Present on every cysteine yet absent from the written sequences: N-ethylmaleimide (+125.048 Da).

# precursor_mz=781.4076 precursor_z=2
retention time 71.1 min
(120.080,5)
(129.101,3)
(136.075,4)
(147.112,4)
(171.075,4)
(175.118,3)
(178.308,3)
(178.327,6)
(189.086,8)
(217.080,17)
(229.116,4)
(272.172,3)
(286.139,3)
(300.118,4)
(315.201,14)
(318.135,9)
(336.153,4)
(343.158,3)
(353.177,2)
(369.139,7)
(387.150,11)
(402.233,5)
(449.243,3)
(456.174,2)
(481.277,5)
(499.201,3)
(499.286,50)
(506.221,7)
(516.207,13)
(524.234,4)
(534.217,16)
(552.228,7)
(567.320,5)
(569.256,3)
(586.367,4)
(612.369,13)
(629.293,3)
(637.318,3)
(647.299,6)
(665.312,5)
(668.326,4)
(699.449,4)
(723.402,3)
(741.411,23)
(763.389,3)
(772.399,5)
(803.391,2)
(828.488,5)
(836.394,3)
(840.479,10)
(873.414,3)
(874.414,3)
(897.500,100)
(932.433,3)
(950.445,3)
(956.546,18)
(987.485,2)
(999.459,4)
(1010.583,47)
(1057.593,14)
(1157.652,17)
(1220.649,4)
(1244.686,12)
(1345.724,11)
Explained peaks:
120.080 → imm(F)
129.101 → y1-H2O
147.112 → y1
189.086 → a2
217.080 → b2
229.116 → int VE
286.139 → int GVE
300.118 → b3-H2O
315.201 → y3
336.153 → int TSF
387.150 → b4-H2O
402.233 → y4
481.277 → y5-H2O
499.286 → y5
524.234 → a5
534.217 → b5-H2O
552.228 → b5
612.369 → y6
637.318 → a6
647.299 → b6-H2O
665.312 → b6
723.402 → y7-H2O
741.411 → y7
772.399 → prec-H2O²⁺
803.391 → b8-H2O
840.479 → y8
897.500 → y9
932.433 → b9-H2O
950.445 → b9
1010.583 → y10
1157.652 → y11
1244.686 → y12
1345.724 → y13
Plausible peptides:
  SETSFIGVEIPSPAK 99%
PTMs: none | Molecular formula: C70H112N16O24 | Precursor mass error: -1.9 ppm | Bond coverage: 12 of 14 | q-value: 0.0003 | Measured neutral mass: 1560.801 Da

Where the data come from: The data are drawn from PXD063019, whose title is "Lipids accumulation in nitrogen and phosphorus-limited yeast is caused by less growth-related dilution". Organisms in this study: Yarrowia lipolytica and Rhodotorula toruloides. The sample: strain: IFO0880; material: cells; method: label-free data-dependent acquisition, Orbitrap Fusion Lumos. The proteins were cleaved with trypsin. Dissociation method: HCD.